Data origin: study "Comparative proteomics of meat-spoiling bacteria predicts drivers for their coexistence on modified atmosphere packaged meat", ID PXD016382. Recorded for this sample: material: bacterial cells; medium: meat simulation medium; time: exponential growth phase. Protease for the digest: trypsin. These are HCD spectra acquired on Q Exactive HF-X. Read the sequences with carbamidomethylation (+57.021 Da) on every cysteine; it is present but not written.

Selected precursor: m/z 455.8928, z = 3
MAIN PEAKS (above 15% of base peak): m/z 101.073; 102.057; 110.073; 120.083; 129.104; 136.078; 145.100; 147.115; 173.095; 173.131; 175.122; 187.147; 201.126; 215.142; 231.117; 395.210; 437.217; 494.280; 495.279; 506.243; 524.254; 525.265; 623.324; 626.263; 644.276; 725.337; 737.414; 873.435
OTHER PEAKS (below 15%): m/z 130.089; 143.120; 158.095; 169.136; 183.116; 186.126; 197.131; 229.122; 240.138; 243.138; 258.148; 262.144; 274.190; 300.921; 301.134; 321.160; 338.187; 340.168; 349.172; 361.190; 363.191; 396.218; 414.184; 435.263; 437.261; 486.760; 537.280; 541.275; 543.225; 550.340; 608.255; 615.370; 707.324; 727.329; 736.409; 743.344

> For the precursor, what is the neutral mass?
1364.657 Da, which is the difference m/z − 1.00728 multiplied by 3.

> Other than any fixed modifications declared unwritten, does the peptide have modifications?
No reportable modification.

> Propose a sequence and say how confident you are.
EFHETVVEGYR (0.99)

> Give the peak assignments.
y1 +R (175.122); y2 +Y (338.187); y3 +G (395.210); y4 +E (524.254); y5 +V (623.324); b3 +EFH (414.184); b4 +E (543.225); b5 +T (644.276); b6 +V (743.344); y1-NH3 (158.095); y2-NH3 (321.160); y4-H2O (506.243); b5-H2O (626.263); b6-H2O (725.337); a1 (102.057); H immonium (110.073); F immonium (120.083); Y immonium (136.078)